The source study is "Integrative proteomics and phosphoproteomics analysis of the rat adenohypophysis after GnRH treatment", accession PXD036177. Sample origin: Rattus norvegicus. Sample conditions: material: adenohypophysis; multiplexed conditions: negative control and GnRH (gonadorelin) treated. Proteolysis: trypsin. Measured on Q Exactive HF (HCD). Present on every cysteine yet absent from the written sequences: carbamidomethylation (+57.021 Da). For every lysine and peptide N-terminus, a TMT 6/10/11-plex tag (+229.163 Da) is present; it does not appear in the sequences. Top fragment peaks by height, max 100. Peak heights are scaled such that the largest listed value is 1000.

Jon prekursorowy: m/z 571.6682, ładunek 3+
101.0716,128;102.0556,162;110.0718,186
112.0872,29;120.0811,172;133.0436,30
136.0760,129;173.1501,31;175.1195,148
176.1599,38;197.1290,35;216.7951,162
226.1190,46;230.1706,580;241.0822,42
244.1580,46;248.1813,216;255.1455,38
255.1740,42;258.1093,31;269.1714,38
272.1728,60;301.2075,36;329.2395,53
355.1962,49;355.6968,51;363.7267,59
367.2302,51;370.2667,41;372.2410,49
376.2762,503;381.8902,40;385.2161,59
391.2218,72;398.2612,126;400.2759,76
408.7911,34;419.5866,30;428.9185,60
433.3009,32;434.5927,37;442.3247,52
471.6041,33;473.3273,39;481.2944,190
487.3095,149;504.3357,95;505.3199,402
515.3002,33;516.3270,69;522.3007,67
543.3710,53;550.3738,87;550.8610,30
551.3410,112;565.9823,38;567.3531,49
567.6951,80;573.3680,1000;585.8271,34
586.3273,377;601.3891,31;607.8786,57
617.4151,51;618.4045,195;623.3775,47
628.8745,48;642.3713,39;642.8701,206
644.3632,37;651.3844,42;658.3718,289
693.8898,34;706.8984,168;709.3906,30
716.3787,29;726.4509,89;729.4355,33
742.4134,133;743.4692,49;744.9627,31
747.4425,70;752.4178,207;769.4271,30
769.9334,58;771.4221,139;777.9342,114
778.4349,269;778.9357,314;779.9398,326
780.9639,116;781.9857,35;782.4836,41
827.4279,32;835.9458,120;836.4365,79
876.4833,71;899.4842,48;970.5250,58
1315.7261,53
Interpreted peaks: 175.1195 is y1; 743.4692 is y4; 372.2410 is y4^2+; 481.2944 is y6^2+; 1315.7261 is y10; 658.3718 is y10^2+; 693.8898 is y11^2+; 398.2612 is b2; 623.3775 is b5; 752.4178 is b6; 899.4842 is b7; 970.5250 is b8; 726.4509 is y4-NH3; 363.7267 is y4-NH3^2+; 370.2667 is a2; 102.0556 is E immonium; 112.0872 is R-NH3 immonium; 120.0811 is F immonium; 230.1706 is tag ion
Top hit: PAPGAEFAPNKR 99%
PTMs: only the fixed ones
Chemical formula: C72[13C]8H127N19[15N]2O20
Theoretical neutral mass: 1711.9775 Da
Error: +3.1 ppm
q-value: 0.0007